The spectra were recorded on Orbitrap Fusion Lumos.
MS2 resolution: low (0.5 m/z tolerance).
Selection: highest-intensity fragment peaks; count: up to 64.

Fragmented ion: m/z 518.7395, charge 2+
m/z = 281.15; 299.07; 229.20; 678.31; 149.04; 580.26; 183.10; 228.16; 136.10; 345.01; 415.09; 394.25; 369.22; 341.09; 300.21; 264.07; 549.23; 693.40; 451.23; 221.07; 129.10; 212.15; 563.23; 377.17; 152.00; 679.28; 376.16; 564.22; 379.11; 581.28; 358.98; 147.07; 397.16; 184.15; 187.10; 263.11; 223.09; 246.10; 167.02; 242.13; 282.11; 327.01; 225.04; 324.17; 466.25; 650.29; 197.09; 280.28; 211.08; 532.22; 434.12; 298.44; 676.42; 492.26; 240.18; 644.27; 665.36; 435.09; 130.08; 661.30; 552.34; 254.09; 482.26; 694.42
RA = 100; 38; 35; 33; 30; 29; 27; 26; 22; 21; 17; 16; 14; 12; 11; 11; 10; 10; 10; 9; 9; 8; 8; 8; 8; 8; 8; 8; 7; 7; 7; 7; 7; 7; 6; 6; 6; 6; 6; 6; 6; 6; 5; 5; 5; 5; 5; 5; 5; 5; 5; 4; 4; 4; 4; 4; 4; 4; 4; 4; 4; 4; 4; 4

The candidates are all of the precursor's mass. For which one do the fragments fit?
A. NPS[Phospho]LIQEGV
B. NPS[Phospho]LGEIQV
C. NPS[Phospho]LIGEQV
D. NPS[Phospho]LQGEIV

Answer: B
Ion matches (b and y): 3 for A, 7 for B, 4 for C and 3 for D.

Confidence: very high, 99%
Explained peaks: [(246.10, "y2"), (212.15, "b2"), (379.11, "b3"), (492.26, "b4"), (549.23, "b5"), (678.31, "b6"), (228.16, "y2-H2O"), (229.20, "y2-NH3"), (281.15, "b3-H3PO4"), (394.25, "b4-H3PO4"), (451.23, "b5-H3PO4"), (532.22, "b5-NH3"), (580.26, "b6-H3PO4"), (661.30, "b6-NH3"), (693.40, "b7-H3PO4"), (581.28, "b6-H3PO4 13C"), (679.28, "b6 13C"), (694.42, "b7-H3PO4 13C")]